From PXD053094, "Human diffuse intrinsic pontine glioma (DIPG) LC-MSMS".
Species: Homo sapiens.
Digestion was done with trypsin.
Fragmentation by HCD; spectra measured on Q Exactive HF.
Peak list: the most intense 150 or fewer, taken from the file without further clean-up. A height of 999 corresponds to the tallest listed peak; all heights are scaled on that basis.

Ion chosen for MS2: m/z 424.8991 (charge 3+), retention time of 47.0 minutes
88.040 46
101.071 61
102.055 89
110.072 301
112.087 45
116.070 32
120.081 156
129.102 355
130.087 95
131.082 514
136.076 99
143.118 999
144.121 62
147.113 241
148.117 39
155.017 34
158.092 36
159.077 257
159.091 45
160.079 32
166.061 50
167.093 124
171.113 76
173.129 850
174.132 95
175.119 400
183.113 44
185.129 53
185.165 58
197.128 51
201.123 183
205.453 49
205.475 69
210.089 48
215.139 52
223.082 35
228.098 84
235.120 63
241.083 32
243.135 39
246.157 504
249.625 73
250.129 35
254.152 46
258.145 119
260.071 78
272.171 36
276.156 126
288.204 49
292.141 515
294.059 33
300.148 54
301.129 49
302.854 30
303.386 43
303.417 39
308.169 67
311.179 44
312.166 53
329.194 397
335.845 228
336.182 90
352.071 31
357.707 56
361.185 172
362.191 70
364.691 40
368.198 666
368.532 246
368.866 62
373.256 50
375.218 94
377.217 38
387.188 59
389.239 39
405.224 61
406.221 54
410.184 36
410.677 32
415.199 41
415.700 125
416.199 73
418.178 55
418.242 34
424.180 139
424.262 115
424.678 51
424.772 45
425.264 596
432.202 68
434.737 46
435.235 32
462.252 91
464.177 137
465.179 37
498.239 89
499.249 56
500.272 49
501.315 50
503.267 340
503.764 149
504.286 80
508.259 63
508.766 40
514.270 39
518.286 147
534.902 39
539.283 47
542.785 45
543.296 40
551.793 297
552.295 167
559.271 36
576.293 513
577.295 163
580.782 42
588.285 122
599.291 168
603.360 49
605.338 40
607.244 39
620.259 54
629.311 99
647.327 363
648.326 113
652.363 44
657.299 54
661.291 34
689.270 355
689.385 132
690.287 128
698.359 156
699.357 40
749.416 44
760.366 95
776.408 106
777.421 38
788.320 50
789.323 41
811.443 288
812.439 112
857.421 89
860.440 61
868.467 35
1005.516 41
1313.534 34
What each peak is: y1 +R (175.12), y2 +A (246.16), y3 +D (361.19), y4 +H (498.24), y4 2+ (249.63), y5 +T (599.29), y5 2+ (300.15), y6 +V (698.36), y7 +L (811.44), y7 2+ (406.22), y8 +H(+57.02) (1005.52), y8 2+ (503.27), y8 3+ (335.85), y9 2+ +P (551.79), y9 3+ (368.20), b2 +GI (171.11), b4 +PH(+57.02) (462.25), b9 2+ (514.27), y1-NH3 (158.09), y9-H2O 2+ (542.79), a2 (143.12), int IPH(+57.02) (405.22), int PH(+57.02)LVT (605.34), imm(D) (88.04), imm(H) (110.07), imm(R-NH3) (112.09), a2 M+1 (144.12), y4 2+ M+1 (250.13), y8 3+ M+1 (336.18), y3 M+1 (362.19), y9 3+ M+1 (368.53), y9 3+ M+2 (368.87), y8 2+ M+1 (503.76), y9 2+ M+1 (552.30), y6 M+1 (699.36), y7 M+1 (812.44)
Matches:
1. GIPH(+57.02)LVTHDAR	very likely, 90%
Monoisotopic mass: 1271.6735 Da
Error: +1.6 ppm
Observed mass: 1271.675 Da
Order taken from the database: G1-I2